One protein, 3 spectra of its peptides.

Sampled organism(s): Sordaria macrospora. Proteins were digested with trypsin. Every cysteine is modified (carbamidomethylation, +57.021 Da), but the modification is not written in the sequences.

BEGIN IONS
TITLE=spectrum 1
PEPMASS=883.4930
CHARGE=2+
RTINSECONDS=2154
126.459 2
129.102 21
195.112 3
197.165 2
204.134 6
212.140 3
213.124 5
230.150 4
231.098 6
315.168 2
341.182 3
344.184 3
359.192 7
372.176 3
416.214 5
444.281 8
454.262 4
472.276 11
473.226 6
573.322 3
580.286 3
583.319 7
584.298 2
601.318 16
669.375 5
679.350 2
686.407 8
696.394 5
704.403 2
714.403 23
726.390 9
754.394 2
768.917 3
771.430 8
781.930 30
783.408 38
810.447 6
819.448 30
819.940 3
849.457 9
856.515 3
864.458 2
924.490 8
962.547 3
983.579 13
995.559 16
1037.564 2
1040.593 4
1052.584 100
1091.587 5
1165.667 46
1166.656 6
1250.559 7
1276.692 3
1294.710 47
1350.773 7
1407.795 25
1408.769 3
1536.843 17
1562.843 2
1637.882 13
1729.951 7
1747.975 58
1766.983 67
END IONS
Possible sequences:
- KTEIEIGIVGGPRPDGK, 0.99
Peaks accounted for:
- 1052.584: y11
- 1294.710: y13
- 1165.667: y12
- 783.408: y8
- 781.930: b15^2
- 819.448: y16^2
- 1407.795: y14
- 714.403: b6
- 129.102: y1-18
- 1536.843: y15
- 601.318: b5
- 995.559: y10
- 1637.882: y16
- 983.579: b9
- 472.276: b4
- 726.390: y7
- 771.430: b7
- 686.407: a6
- 444.281: a4
- 1350.773: b13
- 359.192: b3
- 204.134: y2
- 231.098: internal TE
- 810.447: b16^2
- 473.226: internal TEIE
- 696.394: b6-18
- 416.214: y4
- 669.375: y6
- 213.124: b2-17
- 230.150: b2
- 454.262: b4-18
- 1040.593: b10
- 768.917: y15^2
- 344.184: internal TEI
- 372.176: internal EIE
- 573.322: a5
- 341.182: b3-18
- 1276.692: y13-18
- 212.140: b2-18
- 584.298: b5-17
- 1562.843: b15
- 754.394: b7-17
- 704.403: y14^2

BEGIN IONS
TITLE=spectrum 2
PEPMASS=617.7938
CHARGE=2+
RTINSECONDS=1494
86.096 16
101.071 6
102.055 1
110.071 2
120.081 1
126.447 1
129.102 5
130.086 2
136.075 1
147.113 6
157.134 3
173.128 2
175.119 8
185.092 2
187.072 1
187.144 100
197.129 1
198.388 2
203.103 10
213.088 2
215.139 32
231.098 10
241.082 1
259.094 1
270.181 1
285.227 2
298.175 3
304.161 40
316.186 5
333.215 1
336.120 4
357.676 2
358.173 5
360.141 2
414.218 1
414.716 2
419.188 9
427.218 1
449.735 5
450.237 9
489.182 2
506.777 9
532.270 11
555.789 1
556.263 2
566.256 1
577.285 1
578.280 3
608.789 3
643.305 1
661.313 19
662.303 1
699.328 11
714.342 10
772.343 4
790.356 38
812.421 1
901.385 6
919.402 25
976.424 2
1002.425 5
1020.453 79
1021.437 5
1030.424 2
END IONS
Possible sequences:
- TLTEEEIDER, 0.99
Peaks accounted for:
- 187.144: a2
- 1020.453: y8
- 304.161: y2
- 790.356: y6
- 215.139: b2
- 919.402: y7
- 661.313: y5
- 86.096: imm. L/I
- 532.270: y4
- 231.098: internal TE
- 203.103: internal TE-28
- 419.188: y3
- 175.119: y1
- 901.385: y7-18
- 316.186: b3
- 772.343: y6-18
- 298.175: b3-18
- 608.789: p-18^2
- 213.088: internal TE-18
- 489.182: internal TEEE
- 360.141: internal TEE
- 556.263: b5-18
- 427.218: b4-18
- 102.055: imm. E
- 643.305: y5-18
- 197.129: b2-18
- 259.094: internal EE
- 241.082: internal EE-18

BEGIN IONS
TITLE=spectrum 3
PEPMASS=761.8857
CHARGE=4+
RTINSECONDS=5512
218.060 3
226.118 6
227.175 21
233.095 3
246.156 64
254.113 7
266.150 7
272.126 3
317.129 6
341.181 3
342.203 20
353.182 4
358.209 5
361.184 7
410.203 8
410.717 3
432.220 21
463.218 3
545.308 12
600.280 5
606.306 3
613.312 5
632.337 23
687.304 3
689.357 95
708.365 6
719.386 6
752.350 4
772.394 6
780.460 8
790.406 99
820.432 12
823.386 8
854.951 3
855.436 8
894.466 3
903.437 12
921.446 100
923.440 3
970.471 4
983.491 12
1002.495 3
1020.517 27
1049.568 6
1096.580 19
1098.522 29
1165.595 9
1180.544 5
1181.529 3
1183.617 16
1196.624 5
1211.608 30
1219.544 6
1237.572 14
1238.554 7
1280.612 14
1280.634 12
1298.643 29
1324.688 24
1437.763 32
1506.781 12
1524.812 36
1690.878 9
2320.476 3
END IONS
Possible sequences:
- LIDPSSVSHIFQISPSVGCVMTGSIADAR, 0.99
Peaks accounted for:
- 921.446: y9
- 790.406: y8
- 689.357: y7
- 246.156: y2
- 1524.812: b14
- 1437.763: b13
- 1298.643: b25-17^2
- 1020.517: y10
- 1324.688: b12
- 632.337: y6
- 432.220: y4
- 227.175: b2
- 342.203: b3
- 1237.572: y12
- 903.437: y9-18
- 1506.781: b14-18
- 545.308: y5
- 1690.878: b16-18
- 361.184: y3
- 254.113: internal PSS-18
- 1219.544: y12-18
- 317.129: internal VGC
- 719.386: b13^2
- 1049.568: b10
- 772.394: y8-18
- 600.280: internal PSVGCV
- 613.312: b6
- 1196.624: b11
- 1180.544: y11
- 752.350: y15-17^2
- 341.181: internal PSVG
- 854.951: b16^2
- 1002.495: y10-18
- 233.095: internal MT
- 272.126: internal PSS
- 218.060: internal GC

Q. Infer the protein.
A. Proteasome alpha-type subunits domain-containing protein (SMACR_05500, A0A8S9A1W0).

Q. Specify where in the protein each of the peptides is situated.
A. LIDPSSVSHIFQISPSVGCVMTGSIADAR (58-86), KTEIEIGIVGGPRPDGK (212-228), TLTEEEIDER (237-246).

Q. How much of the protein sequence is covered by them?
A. Of 254 residues, they cover 56 (22%).